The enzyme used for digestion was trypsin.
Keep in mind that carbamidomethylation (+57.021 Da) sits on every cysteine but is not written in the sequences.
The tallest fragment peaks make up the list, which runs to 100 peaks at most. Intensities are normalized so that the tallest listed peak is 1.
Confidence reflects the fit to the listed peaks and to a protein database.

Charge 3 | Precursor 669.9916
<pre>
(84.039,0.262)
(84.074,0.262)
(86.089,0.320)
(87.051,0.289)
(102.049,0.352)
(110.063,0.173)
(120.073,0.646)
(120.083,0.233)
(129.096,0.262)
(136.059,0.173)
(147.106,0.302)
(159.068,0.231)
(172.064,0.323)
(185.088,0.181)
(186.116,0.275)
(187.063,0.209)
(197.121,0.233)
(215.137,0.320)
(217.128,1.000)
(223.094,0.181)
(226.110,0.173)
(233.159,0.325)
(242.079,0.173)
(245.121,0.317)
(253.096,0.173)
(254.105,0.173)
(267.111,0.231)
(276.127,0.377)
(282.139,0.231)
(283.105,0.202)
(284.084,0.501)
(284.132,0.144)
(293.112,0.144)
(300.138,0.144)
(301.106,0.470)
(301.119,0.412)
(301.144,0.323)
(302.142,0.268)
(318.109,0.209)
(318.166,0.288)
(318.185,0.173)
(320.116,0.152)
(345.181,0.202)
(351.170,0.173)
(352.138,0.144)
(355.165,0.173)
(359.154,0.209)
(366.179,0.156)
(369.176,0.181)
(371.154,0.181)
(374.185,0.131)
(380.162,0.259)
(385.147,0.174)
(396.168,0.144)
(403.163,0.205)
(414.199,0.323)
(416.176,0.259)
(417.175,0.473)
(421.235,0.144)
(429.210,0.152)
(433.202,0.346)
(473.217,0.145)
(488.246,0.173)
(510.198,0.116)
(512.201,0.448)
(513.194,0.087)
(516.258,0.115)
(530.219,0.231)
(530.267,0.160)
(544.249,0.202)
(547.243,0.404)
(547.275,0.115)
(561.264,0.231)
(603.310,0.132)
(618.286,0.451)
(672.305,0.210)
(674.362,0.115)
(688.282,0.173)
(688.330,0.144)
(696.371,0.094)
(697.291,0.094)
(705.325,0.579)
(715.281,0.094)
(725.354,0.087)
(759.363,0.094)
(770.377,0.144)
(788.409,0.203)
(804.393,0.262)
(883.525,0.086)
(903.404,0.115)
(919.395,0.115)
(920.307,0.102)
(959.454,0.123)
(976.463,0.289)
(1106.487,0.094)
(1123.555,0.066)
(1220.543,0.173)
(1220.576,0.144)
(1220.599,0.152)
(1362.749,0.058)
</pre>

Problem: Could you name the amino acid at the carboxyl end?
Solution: Lysine, K.

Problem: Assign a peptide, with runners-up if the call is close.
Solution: NGELFQVPFGDVSANDNGK, near certain

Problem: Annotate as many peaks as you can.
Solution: y3 +NGK = 318.185, y4 +D = 433.202, y5 +N = 547.243, y6 +A = 618.286, y7 +S = 705.325, y8 +V = 804.393, y9 +D = 919.395, y10 +G = 976.463, y12 +PF = 1220.543, b3 +NGE = 301.119, b4 +L = 414.199, b5 +F = 561.264, b7 +QV = 788.409, y3-NH3 = 301.144, y4-NH3 = 416.176, y5-NH3 = 530.219, y7-NH3 = 688.282, y11-NH3 = 1106.487, b3-H2O = 283.105, b3-NH3 = 284.084, b5-NH3 = 544.249, b6-NH3 = 672.305, b7-H2O = 770.377, internal-GDVS = 359.154, internal-PFGD = 417.175, imm. F = 120.083